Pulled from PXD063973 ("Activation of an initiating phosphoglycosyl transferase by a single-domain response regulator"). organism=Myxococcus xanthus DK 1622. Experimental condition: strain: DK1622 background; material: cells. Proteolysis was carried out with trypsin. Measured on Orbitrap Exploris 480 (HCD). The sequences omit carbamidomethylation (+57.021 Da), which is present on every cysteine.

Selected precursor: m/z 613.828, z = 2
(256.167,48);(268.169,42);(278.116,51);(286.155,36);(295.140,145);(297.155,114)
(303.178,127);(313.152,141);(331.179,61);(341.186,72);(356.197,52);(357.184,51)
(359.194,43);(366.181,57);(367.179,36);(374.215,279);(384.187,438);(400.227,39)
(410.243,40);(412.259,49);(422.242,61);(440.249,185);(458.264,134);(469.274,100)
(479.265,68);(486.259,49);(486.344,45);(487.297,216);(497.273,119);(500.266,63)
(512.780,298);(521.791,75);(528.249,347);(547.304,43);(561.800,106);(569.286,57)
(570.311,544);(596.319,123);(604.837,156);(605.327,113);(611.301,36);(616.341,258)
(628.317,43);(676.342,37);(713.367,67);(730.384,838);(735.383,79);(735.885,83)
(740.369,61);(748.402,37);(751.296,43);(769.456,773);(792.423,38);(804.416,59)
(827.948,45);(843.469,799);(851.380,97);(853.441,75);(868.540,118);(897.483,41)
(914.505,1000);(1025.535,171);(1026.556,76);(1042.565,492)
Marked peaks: y2 (303.18) | y3 (374.22) | y4 (487.30) | y5 (616.34) | y6 (730.38) | y7 (843.47) | y7²⁺ (422.24) | y8 (914.51) | y9 (1042.57) | y9²⁺ (521.79) | y10²⁺ (570.31) | b3 (313.15) | b4 (384.19) | b5 (497.27) | b8 (853.44) | y3-NH3 (357.18) | y8-NH3 (897.48) | y9-NH3 (1025.54) | y9-H2O²⁺ (512.78) | y10-NH3²⁺ (561.80) | b3-H2O (295.14) | b4-H2O (366.18) | b5-H2O (479.27) | a5 (469.27) | internal PQA (297.16) | internal PQAL (410.24)
Leading candidate: SPQALNELAQR, very strong, 99%
Calculated mass: 1225.6415 Da | Backbone bonds with an ion: 9 of 10 | Neutral mass: 1225.641 Da